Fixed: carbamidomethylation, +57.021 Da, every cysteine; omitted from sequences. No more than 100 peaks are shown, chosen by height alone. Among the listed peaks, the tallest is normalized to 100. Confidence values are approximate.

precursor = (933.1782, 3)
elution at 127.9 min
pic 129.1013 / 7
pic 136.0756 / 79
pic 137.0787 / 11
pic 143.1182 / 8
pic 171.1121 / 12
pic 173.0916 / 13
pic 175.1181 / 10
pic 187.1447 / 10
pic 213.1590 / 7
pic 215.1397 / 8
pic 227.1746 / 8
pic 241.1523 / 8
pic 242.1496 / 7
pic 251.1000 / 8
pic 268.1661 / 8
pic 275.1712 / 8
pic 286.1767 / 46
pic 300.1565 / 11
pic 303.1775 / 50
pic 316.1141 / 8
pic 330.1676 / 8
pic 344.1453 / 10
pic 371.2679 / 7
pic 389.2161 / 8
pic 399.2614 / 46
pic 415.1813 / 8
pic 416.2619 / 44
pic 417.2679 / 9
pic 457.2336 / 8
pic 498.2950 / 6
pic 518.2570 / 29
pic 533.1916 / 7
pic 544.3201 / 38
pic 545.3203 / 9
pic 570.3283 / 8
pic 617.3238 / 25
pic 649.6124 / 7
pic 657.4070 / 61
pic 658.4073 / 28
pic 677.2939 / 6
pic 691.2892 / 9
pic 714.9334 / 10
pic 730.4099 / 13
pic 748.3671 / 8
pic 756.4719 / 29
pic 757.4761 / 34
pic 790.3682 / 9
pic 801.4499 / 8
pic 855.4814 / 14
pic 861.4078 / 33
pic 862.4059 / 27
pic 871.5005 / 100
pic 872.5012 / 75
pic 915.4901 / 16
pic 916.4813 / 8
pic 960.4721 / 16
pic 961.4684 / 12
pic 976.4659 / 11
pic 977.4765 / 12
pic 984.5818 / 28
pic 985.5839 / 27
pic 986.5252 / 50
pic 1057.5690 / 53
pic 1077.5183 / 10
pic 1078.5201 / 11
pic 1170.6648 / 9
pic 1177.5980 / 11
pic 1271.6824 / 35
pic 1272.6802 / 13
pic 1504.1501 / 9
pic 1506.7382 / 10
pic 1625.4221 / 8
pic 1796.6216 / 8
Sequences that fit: {"TAILIDDIIDTAGTITLAANALVENGAK": 0.99}
Mods: none
Chemical formula: C122H209N31O43
Calculated mass: 2796.5121 Da
Bonds covered: 15 of 27
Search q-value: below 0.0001
From protein: Ribose-phosphate pyrophosphokinase (prs, P14193)
Protein's organism: Bacillus subtilis
Precursor neutral mass: 2796.513 Da
Fragment ions: y11 = 1057.5690, y10 = 986.5252, b3 = 286.1767, b4 = 399.2614, y13 = 1271.6824, y5 = 518.2570, y6 = 617.3238, y9 = 915.4901, b8 = 855.4814, y7 = 730.4099, y13 M+1 = 1272.6802, b2 = 173.0916, y6-H2O(2+) = 300.1565, internal-IDD = 344.1453, y12 = 1170.6648, b3-H2O = 268.1661, y4 = 389.2161, internal-IDT = 330.1676, y3 = 275.1712, y8 = 801.4499, y1-H2O = 129.1013, a4 = 371.2679
Likely co-fragmented peptide: VADEFDLAVISEIVTPAHIEEALDYIDVIQIGAR/4 at m/z 931.99, with b2 = 171.1121, y1 = 175.1181, y3 = 303.1775, b4 = 415.1813, y4 = 416.2619, y5 = 544.3201, y6 = 657.4070, y7 = 756.4719, y8 = 871.5005, b9 = 960.4721, y9 = 984.5818

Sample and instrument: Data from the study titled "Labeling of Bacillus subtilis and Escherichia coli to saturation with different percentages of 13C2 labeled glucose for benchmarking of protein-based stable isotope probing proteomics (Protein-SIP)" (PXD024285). The study covers Escherichia coli and Bacillus subtilis subsp. subtilis 6051-HGW. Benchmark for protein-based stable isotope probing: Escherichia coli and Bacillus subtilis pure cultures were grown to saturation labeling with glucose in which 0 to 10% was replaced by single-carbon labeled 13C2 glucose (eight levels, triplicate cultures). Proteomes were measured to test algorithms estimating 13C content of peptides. Conditions of this sample: strain: ATCC 6051; material: cells; medium: Bacillus minimal medium with glucose; treatment: glucose-2-13C labeling; dose: 0% 13C2 glucose (natural abundance). enzyme=trypsin. The instrument was Q Exactive Plus, and the fragmentation method was HCD.